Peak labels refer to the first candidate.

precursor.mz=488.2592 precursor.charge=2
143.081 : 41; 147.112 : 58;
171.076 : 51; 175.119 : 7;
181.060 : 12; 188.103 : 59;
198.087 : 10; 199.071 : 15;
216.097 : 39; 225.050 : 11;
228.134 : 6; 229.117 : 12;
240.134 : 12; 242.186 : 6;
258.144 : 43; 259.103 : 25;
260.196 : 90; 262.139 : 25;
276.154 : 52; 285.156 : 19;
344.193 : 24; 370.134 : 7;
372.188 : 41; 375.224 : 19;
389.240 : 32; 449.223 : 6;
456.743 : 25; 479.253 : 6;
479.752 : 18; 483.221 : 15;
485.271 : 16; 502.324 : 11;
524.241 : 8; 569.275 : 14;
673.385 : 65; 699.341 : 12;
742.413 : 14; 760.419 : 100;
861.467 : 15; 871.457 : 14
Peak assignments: 147.112 y1 +K; 276.154 y2 +E; 389.240 y3 +I; 502.324 y4 +L; 673.385 y6 +GN; 760.419 y7 +S; 861.467 y8 +T; 216.097 b2 +NT; 258.144 y2-H2O; 742.413 y7-H2O; 198.087 b2-H2O; 199.071 b2-NH3; 569.275 b6-H2O; 188.103 a2; 479.253 p-H2O²⁺; 479.752 p-NH3²⁺; 228.134 internal NL; 259.103 internal SGN; 285.156 internal GNL; 372.188 internal SGNL
Peptide: NTSGNLIEK, probability 99%
Molecular formula: C40H70N12O16 | Precursor error: +0.6 ppm | Intensity explained: 61% | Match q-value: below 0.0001 | Protein's organism: Bdellovibrio bacteriovorus | Measured neutral mass: 974.504 Da | Order not shown by the fragments: G4-N5

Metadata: Recorded for this sample: organism: Bdellovibrio bacteriovorus; material: cells; extract: whole cell extract; method: Q Exactive, HCD, 120 min gradient. The proteins underwent trypsin digestion. Precursors were fragmented using HCD.